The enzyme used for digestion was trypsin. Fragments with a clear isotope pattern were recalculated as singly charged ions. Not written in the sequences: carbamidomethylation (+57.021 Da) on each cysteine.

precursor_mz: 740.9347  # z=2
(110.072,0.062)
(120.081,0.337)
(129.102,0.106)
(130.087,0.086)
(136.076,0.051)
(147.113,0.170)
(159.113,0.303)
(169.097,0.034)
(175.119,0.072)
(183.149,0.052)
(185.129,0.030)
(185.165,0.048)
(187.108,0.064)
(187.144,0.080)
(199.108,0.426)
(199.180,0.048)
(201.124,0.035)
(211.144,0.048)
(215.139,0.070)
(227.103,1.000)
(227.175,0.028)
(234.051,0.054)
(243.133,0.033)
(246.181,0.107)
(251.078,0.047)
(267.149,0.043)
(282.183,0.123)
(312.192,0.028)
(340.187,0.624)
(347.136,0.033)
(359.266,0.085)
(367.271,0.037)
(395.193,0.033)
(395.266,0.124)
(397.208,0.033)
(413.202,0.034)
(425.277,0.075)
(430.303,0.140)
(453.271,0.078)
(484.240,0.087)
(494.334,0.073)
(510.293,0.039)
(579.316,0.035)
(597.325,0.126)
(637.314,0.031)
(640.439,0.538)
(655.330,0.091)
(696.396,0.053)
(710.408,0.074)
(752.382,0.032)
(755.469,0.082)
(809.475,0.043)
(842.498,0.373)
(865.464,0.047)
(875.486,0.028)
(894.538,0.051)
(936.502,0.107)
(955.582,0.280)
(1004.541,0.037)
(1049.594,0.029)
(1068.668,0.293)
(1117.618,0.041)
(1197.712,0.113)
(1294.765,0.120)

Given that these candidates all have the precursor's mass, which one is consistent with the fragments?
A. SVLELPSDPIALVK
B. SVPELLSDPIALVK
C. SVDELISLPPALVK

Answer: B (SVPELLSDPIALVK). Count the b and y ions that match: 9 for A, 13 for B and 6 for C.

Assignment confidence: almost certain, 99%
Identified fragments: y1 = 147.11, y2 = 246.18, y3 = 359.27, y4 = 430.30, y6 = 640.44, y7 = 755.47, y8 = 842.50, y9 = 955.58, y10 = 1068.67, y11 = 1197.71, y12 = 1294.77, b2 = 187.11, b4 = 413.20, y1-H2O = 129.10, y1-NH3 = 130.09, b2-H2O = 169.10, b4-H2O = 395.19, a2 = 159.11, internal-PIA = 282.18, internal-PEL = 340.19, internal-PIAL = 395.27, internal-DPIA = 397.21, internal-PELL = 453.27, internal-PIALV = 494.33, internal-PELLSD = 655.33